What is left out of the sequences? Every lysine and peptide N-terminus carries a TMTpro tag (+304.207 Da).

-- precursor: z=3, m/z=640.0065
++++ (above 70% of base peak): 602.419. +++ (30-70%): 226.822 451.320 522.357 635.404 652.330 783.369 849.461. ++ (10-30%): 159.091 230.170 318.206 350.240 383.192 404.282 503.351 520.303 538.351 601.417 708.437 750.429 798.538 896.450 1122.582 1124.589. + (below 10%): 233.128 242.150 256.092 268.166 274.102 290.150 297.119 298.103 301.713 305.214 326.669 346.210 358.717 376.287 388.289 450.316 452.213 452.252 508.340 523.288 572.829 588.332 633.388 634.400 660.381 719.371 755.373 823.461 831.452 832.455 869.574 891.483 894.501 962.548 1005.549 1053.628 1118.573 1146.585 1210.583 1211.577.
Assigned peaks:
y1: 451.320
y2: 522.357
y3: 708.437
y4: 823.461
y5: 894.501
b1: 452.252
b2: 523.288
b3: 652.330
b4: 783.369
b5: 896.450
b8: 1210.583
y3-NH3++: 346.210
b3-CH4SO: 588.332
b4-CH4SO: 719.371
b5-CH4SO: 832.455
b8-CH4SO: 1146.585
a4: 755.373
Imm-W: 159.091
whole tag: 305.214
b8 13C: 1211.577
Best match: M[Oxidation]AEMIQADWAK (0.99)
Precursor mass error: -0.5 ppm
Matched intensity: 34%
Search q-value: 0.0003
Measured neutral mass: 1916.998 Da
Order taken from the database: none
Another precursor seems to contribute: VVVPVADSVDPSK (3+), giving b2 503.351, y2 538.351, b3 602.419, y3 635.404, y4 750.429, b5 798.538, b6 869.574

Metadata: Digested with trypsin. Acquisition instrument: Orbitrap Fusion Lumos.